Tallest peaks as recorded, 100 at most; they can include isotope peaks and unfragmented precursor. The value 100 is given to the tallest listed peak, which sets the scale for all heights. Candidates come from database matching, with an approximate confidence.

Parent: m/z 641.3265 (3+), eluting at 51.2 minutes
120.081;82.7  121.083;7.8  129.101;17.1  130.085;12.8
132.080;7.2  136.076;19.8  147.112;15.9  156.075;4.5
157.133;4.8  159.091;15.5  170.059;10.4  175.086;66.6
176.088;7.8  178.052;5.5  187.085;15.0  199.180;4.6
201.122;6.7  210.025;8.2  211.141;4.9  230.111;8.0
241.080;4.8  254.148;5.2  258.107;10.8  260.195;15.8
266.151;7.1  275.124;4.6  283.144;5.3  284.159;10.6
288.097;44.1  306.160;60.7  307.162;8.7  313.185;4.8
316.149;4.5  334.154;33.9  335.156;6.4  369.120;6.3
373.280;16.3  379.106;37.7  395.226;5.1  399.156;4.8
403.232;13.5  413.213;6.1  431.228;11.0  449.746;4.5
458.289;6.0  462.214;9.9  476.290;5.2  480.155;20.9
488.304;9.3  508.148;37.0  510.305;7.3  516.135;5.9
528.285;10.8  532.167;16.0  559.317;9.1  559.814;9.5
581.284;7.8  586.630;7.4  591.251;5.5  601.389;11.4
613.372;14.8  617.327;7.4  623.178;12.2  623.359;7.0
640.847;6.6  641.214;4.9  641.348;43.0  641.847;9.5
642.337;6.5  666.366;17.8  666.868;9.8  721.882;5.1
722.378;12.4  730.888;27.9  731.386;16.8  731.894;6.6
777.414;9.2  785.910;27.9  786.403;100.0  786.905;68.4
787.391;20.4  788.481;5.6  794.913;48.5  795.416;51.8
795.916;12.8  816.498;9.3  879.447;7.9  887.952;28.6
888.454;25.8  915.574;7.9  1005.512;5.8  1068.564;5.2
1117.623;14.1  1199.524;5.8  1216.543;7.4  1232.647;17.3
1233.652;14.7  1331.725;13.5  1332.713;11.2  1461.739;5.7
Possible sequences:
- FWQEVDSDKWIDLLK: 99%
PTMs: none; Monoisotopic mass: 1920.9622 Da; Precursor mass error: -2.3 ppm; Intensity explained: 58%; Observed mass: 1920.958 Da
What each peak is:
- 120.081: immonium F
- 121.083: immonium F iso1
- 129.101: y(1)-H2O
- 130.085: y(1)-NH3
- 147.112: y(1)
- 159.091: immonium W
- 230.111: internal QE-CO
- 258.107: internal QE
- 260.195: y(2)
- 306.160: a(2)
- 307.162: a(2) iso1
- 316.149: b(2)-H2O
- 334.154: b(2)
- 335.156: b(2) iso1
- 373.280: y(3)
- 458.289: y(7)++
- 462.214: b(3)
- 488.304: y(4)
- 559.317: y(9)++
- 559.814: y(9)++ iso1
- 591.251: b(4)
- 601.389: y(5)
- 666.366: y(11)++
- 666.868: y(11)++ iso1
- 721.882: y(12)-H2O++
- 722.378: y(12)-NH3++
- 730.888: y(12)++
- 731.386: y(12)++ iso1
- 731.894: y(12)++ iso2
- 785.910: y(13)-H2O++
- 786.403: y(13)-NH3++
- 786.905: y(13)-NH3++ iso1
- 794.913: y(13)++
- 795.416: y(13)++ iso1
- 795.916: y(13)++ iso2
- 879.447: b(14)-H2O++
- 887.952: y(14)++
- 888.454: y(14)++ iso1
- 915.574: y(7)
- 1117.623: y(9)
- 1232.647: y(10)
- 1233.652: y(10) iso1
- 1331.725: y(11)

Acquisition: Protein digestion was performed with trypsin. For these measurements the instrument was LTQ Orbitrap Elite and fragmentation was done by HCD.